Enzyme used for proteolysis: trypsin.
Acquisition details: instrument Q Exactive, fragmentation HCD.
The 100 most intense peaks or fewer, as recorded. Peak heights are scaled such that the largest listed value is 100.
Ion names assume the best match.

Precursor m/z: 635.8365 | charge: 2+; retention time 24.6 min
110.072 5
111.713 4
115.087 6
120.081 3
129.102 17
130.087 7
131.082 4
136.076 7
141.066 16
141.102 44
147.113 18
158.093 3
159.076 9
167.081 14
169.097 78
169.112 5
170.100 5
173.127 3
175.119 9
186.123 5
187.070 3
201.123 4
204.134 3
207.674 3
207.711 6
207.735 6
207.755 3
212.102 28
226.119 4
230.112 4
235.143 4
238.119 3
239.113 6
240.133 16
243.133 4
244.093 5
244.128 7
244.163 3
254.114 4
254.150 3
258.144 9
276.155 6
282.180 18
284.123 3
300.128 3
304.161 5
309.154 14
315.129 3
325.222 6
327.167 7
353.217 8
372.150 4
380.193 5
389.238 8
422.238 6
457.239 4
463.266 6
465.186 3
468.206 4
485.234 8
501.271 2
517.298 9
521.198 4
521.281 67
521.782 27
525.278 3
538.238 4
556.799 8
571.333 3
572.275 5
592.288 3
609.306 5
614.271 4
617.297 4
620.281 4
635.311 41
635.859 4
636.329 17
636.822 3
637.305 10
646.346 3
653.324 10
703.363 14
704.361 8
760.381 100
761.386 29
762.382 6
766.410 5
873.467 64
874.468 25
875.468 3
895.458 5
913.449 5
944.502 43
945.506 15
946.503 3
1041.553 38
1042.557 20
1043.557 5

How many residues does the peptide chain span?
Length: 13 residues.

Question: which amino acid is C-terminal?
K = lysine.

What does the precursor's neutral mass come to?
1269.658 Da, i.e. (m/z − 1.00728) × 2.

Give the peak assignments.
760.38,y7
169.10,int AP
521.28,y10++
873.47,y8
141.10,int AP-CO
944.50,y9
1041.55,y10
761.39,y7 isotope
212.10,b3-H2O
521.78,y10++ isotope
874.47,y8 isotope
1042.56,y10 isotope
282.18,int PAL
147.11,y1
129.10,y1-H2O
240.13,int APA
141.07,b2-H2O
945.51,y9 isotope
703.36,y6
309.15,b4-H2O
258.14,y2-H2O
517.30,y4
159.08,b2
556.80,y11++
704.36,y6 isotope
353.22,int APAL
389.24,y3
130.09,y1-NH3
327.17,b4
762.38,y7 2nd isotope
276.16,y2
170.10,int AP isotope
244.09,int GGE
1043.56,y10 2nd isotope
380.19,b5-H2O
131.08,a2
230.11,b3
243.13,int LE
372.15,int GGEQ
646.35,y5
875.47,y8 2nd isotope
187.07,int GE
315.13,int GEQ
946.50,y9 2nd isotope

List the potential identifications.
ASAPALGGEQLEK (prob. 99%)